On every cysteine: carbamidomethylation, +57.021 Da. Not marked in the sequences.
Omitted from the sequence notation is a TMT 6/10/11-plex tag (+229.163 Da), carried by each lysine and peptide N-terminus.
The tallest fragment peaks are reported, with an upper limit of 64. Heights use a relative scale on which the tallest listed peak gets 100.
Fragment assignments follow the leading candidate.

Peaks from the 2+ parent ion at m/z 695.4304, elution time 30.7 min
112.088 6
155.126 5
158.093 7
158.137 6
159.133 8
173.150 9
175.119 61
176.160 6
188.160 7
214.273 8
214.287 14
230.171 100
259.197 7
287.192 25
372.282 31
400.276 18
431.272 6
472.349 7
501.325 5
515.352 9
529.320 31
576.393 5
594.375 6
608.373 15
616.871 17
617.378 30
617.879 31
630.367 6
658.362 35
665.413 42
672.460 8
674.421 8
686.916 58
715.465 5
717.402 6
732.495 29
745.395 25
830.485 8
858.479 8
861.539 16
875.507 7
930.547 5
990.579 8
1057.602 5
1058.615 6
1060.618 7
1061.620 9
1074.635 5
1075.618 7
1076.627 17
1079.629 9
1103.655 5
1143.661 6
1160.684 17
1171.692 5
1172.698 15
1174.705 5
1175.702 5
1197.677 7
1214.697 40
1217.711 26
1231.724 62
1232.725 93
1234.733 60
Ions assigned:
y1	175.12
y4	732.50
y5	861.54
y5^2	431.27
y6	990.58
y7	1103.66
b1	287.19
b2	400.28
b3	529.32
b4	658.36
b5	745.40
b6	858.48
b7^2	608.37
y1-NH3	158.09
y2-NH3	515.35
y4-NH3	715.47
a1	259.20
a2	372.28
a3	501.33
a4	630.37
a5	717.40
a6	830.49
precursor-NH3^2	686.92
immonium R-NH3	112.09
cleaved tag	230.17
Likeliest peptide: GIEESLKR
Assignment confidence: 0.99
Competing matches: n/a
PTMs: only the fixed ones
From protein: Hydroxyacyl-coenzyme A dehydrogenase, mitochondrial (Hadh, Q61425)
Position in protein: 69-76
Taxon: Mus musculus
Residues whose order the peaks leave open: none

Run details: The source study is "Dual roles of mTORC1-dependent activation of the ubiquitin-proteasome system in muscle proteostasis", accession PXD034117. The analysed material came from Mus musculus. The sample: material: skeletal muscle. The protein sample was treated with trypsin for digestion. The measurements were made on Q Exactive HF.